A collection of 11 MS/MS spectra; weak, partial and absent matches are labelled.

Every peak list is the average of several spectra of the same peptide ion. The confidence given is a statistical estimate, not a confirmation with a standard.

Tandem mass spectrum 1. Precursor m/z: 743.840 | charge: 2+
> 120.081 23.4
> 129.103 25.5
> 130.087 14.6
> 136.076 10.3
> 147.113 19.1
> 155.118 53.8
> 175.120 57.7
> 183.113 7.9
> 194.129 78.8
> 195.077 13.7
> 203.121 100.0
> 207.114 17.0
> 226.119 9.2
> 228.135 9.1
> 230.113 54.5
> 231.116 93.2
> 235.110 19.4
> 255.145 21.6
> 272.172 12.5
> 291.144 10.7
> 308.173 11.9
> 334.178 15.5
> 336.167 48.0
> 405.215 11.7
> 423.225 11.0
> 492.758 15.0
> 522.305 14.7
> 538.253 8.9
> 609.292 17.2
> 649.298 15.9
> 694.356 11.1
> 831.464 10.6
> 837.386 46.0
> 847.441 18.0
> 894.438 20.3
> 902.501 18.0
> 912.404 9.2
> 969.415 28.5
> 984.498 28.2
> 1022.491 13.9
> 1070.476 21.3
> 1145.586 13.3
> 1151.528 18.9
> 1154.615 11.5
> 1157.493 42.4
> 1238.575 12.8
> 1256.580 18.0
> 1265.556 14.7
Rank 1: VMVSTGTSDADFEK
Conf.: very strong, 99%
Chemical formula: C62H99N15O25S
Assigned peaks:
203.121,a2
231.116,b2
1157.493,y11
969.415,y9
129.103,y1-H2O
120.081,imm. F
1070.476,y10
147.113,y1
1256.580,y12
609.292,y5
130.087,y1-NH3
1238.575,y12-H2O
405.215,y3-H2O
423.225,y3
912.404,y8
538.253,y4

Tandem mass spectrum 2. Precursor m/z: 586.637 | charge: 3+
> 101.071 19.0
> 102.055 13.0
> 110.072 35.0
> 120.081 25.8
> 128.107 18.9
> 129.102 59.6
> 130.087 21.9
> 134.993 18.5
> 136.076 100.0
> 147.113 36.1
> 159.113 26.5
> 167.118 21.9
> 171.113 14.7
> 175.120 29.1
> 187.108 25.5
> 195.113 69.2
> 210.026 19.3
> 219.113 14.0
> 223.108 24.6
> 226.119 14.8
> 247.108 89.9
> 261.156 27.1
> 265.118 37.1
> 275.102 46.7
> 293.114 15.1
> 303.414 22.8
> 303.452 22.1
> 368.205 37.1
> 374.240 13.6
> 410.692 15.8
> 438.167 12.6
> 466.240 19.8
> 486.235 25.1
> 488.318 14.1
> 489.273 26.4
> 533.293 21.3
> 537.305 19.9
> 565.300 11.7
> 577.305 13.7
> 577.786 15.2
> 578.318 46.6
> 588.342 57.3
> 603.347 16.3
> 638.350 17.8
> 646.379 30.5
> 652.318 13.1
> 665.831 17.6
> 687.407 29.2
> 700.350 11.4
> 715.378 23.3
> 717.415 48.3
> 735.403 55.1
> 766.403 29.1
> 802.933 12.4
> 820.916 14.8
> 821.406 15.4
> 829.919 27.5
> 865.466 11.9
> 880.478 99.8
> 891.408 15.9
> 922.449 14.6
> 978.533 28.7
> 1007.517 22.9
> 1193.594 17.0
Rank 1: VSQLHWGGGTPTYLNK
Conf.: very strong, 99%
Chemical formula: C80H120N22O23
Assigned peaks:
136.076,imm. Y
129.102,y1-H2O
735.403,y6
368.205,y6^2
147.113,y1
110.072,imm. H
829.919,y15^2
261.156,y2
159.113,a2
187.108,b2
1007.517,y10
130.087,y1-NH3
537.305,y4
466.240,internal SQLH
101.071,imm. Q
638.350,y5
665.831,y12^2
1193.594,y11
821.406,y15-NH3^2
820.916,y15-H2O^2
922.449,b9
374.240,y3

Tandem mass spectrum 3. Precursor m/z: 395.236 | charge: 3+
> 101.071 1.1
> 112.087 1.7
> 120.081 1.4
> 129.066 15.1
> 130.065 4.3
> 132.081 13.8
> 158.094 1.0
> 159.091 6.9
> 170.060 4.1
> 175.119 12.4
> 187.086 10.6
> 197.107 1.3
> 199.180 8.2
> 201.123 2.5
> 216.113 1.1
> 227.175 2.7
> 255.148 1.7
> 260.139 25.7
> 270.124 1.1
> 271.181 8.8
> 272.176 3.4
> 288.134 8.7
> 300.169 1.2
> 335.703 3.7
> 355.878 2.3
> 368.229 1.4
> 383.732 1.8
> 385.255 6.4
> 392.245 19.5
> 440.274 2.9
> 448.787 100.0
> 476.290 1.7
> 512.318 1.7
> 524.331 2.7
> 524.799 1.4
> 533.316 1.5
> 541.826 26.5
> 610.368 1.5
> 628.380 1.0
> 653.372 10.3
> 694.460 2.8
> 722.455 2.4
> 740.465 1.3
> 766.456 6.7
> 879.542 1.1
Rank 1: TWLLERPLR
Conf.: very strong, 99%
Chemical formula: C55H90N16O13
Assigned peaks:
448.787,y7^2
541.826,y8^2
260.139,a2
392.245,y6^2
175.119,y1
653.372,y5-NH3
271.181,y4^2
288.134,b2
199.180,internal LL-CO
159.091,imm. W
766.456,y6-NH3
385.255,y3
335.703,y5^2
272.176,internal WL-CO
440.274,y7-NH3^2
524.331,y4-NH3
227.175,internal LL
383.732,y6-NH3^2
512.318,internal LLER
112.087,imm. R-NH3
533.316,y8-NH3^2
368.229,y3-NH3
300.169,internal WL
270.124,b2-H2O
879.542,y7-NH3
158.094,y1-NH3

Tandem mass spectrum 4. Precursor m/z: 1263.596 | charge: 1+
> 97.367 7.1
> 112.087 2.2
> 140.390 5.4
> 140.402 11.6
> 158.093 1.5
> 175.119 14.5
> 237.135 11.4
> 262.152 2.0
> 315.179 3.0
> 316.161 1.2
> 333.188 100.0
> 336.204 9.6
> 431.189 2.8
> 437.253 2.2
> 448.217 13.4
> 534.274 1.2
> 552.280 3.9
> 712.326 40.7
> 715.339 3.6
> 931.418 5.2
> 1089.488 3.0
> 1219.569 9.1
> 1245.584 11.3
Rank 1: VHVTDYTN(+0.98)ASR
Conf.: very strong, 99%
Chemical formula: C53H82N16O20
Assigned peaks:
333.188,y3
712.326,y6
175.119,y1
448.217,y4
237.135,b2
1245.584,precursor-H2O
336.204,b3
931.418,b8
552.280,b5
715.339,b6
1089.488,b10
315.179,y3-H2O
437.253,b4
112.087,imm. R-NH3
262.152,y2
534.274,b5-H2O

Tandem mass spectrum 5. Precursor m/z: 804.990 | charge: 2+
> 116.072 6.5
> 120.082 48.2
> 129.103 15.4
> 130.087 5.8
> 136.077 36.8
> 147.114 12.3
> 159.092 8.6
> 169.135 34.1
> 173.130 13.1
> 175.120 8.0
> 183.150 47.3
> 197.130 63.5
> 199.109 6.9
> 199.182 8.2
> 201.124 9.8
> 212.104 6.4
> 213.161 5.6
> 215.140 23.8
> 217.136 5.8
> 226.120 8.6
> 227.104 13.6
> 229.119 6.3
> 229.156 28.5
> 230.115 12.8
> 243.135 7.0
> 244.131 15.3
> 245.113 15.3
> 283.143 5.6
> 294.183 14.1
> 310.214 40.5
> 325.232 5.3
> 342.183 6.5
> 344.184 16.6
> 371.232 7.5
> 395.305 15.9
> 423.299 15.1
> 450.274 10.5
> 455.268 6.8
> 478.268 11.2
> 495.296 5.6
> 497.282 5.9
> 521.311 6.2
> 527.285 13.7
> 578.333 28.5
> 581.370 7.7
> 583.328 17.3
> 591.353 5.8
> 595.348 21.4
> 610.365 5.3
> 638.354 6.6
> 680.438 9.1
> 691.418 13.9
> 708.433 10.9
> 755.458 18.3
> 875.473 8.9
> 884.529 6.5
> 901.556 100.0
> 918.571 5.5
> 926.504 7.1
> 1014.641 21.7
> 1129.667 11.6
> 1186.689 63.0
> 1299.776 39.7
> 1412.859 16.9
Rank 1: VPLLGDIPLIGNLFK
Conf.: very strong, 99%
Chemical formula: C78H129N17O19
Assigned peaks:
901.556,y8
197.130,b2
1186.689,y11
120.082,imm. F
310.214,b3
1299.776,y12
169.135,a2
578.333,y5
1014.641,y9
595.348,b6
755.458,y14^2
1412.859,y13
395.305,a4
129.103,y1-H2O
423.299,b4
294.183,y2
691.418,y6
147.114,y1
1129.667,y10
708.433,b7
201.124,internal DI-CO
680.438,a7
884.529,y8-NH3
229.119,internal DI
521.311,y4
130.087,y1-NH3
495.296,internal PLIGN
918.571,b9

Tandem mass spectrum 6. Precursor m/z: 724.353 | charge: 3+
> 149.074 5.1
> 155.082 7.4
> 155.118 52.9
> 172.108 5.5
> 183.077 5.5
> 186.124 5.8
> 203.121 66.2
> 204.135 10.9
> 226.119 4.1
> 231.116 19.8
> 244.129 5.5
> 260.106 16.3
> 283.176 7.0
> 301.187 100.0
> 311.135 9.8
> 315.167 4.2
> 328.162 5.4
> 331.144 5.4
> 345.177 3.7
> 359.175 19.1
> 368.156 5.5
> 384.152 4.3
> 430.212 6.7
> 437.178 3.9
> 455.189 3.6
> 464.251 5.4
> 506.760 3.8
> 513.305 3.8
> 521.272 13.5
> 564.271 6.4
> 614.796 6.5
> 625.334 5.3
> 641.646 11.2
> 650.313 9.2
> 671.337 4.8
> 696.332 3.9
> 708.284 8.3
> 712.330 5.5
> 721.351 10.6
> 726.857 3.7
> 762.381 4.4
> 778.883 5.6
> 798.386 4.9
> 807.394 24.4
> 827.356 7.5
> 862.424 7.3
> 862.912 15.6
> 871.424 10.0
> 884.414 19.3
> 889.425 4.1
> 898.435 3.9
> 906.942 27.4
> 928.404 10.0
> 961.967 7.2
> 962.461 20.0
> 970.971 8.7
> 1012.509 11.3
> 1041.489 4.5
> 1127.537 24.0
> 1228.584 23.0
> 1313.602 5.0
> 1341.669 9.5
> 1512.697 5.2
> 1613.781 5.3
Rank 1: VMQAQGSQLTN(+0.98)KYAEGYPGK
Conf.: very strong, 99%
Chemical formula: C94H147N25O32S
Assigned peaks:
301.187,y3
203.121,a2
906.942,y17^2
807.394,y15^2
1127.537,y10
1228.584,y11
962.461,y18-NH3^2
231.116,b2
884.414,y8
359.175,b3
260.106,internal MQ
862.912,y16-NH3^2
521.272,y5
1012.509,y9
204.135,y2
721.351,y7
871.424,y16^2
1341.669,y12
650.313,y6
970.971,y18^2
155.082,internal PG
862.424,y16-H2O^2
961.967,y18-H2O^2
283.176,y3-H2O
430.212,b4
614.796,y11^2
564.271,y10^2
186.124,y2-H2O
778.883,y14^2
244.129,internal N(+0.98)K
331.144,internal MQA
464.251,y4
328.162,internal QAQ
1613.781,y15
798.386,y15-H2O^2
671.337,y12^2
898.435,y17-NH3^2
506.760,y9^2
726.857,y13-NH3^2
345.177,internal TN(+0.98)K

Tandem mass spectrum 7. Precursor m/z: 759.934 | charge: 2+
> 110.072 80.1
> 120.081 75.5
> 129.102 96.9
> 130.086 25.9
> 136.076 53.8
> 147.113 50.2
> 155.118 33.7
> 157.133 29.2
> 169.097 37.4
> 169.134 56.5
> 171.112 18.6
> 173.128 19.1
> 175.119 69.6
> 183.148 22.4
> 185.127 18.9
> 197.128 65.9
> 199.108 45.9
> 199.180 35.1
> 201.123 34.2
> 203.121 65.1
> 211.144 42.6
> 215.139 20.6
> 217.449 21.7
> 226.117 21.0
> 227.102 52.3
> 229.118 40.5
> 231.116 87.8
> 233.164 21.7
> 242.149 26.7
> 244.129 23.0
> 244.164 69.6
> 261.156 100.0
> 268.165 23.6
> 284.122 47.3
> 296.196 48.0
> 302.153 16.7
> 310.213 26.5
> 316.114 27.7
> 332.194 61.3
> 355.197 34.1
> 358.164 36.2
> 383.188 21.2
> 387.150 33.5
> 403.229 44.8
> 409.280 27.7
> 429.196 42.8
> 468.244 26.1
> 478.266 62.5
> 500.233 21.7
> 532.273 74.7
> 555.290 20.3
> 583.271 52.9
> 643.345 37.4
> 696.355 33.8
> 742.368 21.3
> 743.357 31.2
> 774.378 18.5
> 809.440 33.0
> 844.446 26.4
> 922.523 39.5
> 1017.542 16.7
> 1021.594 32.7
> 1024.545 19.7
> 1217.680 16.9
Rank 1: VMAPVVLLIN(+0.98)GYTK
Conf.: very strong, 99%
Chemical formula: C71H119N15O19S
Assigned peaks:
129.102,y1-H2O
231.116,b2
203.121,a2
136.076,imm. Y
583.271,y5
147.113,y1
296.196,internal PVV
922.523,y8
696.355,y6
809.440,y7
1021.594,y9
409.280,internal PVVL
468.244,y4
130.086,y1-NH3
268.165,internal APV
302.153,b3

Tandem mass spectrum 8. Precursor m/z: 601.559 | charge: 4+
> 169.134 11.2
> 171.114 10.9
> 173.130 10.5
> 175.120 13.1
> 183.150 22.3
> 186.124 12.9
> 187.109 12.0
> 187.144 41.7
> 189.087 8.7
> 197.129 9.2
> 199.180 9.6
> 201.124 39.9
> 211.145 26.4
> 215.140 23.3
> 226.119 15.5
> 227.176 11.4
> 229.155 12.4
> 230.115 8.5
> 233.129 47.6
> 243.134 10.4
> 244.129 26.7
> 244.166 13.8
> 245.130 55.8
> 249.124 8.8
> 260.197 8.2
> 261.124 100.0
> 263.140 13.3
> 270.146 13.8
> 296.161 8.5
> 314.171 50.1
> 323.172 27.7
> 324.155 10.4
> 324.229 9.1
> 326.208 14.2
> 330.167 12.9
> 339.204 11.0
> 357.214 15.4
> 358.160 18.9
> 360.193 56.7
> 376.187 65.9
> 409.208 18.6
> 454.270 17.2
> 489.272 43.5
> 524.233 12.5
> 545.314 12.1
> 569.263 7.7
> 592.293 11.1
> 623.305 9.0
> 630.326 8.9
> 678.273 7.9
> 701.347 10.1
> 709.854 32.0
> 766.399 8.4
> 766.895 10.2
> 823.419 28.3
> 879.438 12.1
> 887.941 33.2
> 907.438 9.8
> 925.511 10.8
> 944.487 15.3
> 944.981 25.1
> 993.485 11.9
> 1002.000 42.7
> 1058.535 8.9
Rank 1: VSTLDLENLPRNDQGKVDFDK
Conf.: very strong, 99%
Chemical formula: C103H167N29O37
Assigned peaks:
1002.000,y17^2
887.941,y15^2
709.854,y12^2
823.419,y14^2
244.129,y2-H2O
944.981,y16^2 13C
358.160,internal DLE
409.208,y3
944.487,y16^2
270.146,y7^3
330.167,internal TLD
524.233,y4
879.438,y15-NH3^2
187.109,b2
993.485,y17-NH3^2
592.293,y15^3
766.895,y13^2 13C
701.347,y12-NH3^2
623.305,y5
1058.535,y18^2
766.399,y13^2

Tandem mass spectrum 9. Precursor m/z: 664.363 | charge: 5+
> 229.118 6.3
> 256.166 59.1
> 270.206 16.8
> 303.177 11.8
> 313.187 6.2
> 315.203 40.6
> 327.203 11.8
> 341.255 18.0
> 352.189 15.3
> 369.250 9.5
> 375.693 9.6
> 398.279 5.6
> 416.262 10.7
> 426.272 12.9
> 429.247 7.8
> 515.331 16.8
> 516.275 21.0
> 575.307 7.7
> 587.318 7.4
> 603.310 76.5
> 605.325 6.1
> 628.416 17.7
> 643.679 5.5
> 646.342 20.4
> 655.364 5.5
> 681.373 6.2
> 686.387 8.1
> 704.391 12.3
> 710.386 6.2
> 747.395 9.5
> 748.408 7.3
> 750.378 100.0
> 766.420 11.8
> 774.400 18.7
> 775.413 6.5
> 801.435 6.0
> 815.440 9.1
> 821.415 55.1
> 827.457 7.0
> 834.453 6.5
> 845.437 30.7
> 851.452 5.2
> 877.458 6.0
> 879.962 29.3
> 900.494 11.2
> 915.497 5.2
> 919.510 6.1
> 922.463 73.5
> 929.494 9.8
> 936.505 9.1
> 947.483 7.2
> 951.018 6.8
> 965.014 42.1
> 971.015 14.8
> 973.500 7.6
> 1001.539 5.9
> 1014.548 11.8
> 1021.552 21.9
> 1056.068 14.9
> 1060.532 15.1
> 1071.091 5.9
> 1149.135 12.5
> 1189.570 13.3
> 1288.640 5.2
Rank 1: VGVIGIGGLGHIAIKLLHAMGC(+57.02)EVTAFSSNPAK
Conf.: strong, 90%
Chemical formula: C148H245N41O41S2
Assigned peaks:
750.378,y7
603.310,y6
922.463,y9
256.166,b3
821.415,y8
315.203,y3
516.275,y5
341.255,a4
426.272,b5
1149.135,b23^2
766.420,b23^3
327.203,internal GVIG
375.693,y7^2
369.250,b4
429.247,y4
229.118,internal EV
398.279,a5

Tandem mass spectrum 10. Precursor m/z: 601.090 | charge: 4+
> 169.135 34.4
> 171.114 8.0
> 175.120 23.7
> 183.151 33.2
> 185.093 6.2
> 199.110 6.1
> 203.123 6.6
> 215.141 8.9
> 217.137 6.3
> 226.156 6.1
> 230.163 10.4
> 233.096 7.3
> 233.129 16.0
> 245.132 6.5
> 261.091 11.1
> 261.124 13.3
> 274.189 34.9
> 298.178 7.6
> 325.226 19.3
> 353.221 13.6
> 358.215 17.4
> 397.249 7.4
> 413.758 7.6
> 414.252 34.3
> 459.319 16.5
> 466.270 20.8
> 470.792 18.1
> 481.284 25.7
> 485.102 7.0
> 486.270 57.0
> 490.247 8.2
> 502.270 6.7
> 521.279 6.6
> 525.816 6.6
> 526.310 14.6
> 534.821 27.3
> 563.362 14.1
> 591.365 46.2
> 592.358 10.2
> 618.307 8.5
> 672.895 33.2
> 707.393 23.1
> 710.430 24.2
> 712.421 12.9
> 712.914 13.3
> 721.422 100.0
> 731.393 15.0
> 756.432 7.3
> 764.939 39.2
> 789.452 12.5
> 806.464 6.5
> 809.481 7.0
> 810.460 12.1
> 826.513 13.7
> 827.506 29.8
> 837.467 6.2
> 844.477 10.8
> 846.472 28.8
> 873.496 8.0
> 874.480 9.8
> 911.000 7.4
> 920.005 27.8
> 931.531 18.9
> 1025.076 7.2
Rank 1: VGPVPIFYSPYLQLPVGDKRR
Conf.: very strong, 99%
Chemical formula: C114H177N29O28
Assigned peaks:
721.422,y12^2
591.365,y10^2
764.939,y13^2
414.252,y7^2
672.895,y11^2
846.472,y14^2
920.005,y15^2
534.821,y9^2
481.284,y12^3
710.430,b7
175.120,y1
325.226,a4
470.792,y8^2
358.215,internal PIF
459.319,y3
233.129,internal PY-CO
526.310,y9-NH3^2
563.362,b6
353.221,b4
261.124,internal PY
712.914,y12-NH3^2
712.421,y6-H2O
810.460,y7-NH3
230.163,y3^2
873.496,b8
911.000,y15-H2O^2
756.432,y13-NH3^2
1025.076,y17^2
809.481,y7-H2O
502.270,internal PYLQ
521.279,internal PIFY
525.816,y9-H2O^2
185.093,internal SP
837.467,y14-H2O^2
226.156,a3

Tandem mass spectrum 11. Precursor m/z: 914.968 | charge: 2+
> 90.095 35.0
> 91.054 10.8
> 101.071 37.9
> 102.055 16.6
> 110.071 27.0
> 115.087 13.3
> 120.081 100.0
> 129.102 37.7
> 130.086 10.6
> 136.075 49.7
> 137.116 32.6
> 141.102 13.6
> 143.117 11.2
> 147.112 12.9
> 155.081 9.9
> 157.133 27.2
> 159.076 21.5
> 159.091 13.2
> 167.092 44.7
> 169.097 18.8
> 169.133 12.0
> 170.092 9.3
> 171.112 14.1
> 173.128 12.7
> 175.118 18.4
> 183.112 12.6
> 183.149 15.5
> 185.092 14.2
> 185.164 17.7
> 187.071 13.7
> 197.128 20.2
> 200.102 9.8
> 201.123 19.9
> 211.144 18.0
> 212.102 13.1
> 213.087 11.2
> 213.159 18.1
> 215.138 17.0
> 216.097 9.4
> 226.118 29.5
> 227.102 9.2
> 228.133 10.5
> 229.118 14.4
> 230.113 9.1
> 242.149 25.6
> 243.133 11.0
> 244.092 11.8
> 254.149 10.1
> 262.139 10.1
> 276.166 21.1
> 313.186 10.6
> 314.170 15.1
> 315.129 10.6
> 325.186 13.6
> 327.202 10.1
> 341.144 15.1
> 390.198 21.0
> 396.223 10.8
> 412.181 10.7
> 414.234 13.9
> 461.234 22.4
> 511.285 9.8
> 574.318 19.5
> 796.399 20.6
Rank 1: VGDNDN(+0.98)LSALAAILAGADK
Conf.: weak, 50%
Close rivals: VGDN(+0.98)DNLSALAAILAGADK - weak, 40%
Positional isomers that this scan does not fully resolve.
Assigned peaks under the best match:
129.102,a2
461.234,y5
390.198,y4
574.318,y6
147.112,y1
130.086,y1-NH3
262.139,y2

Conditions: The analysed material came from Escherichia coli. The method of fragmentation was HCD.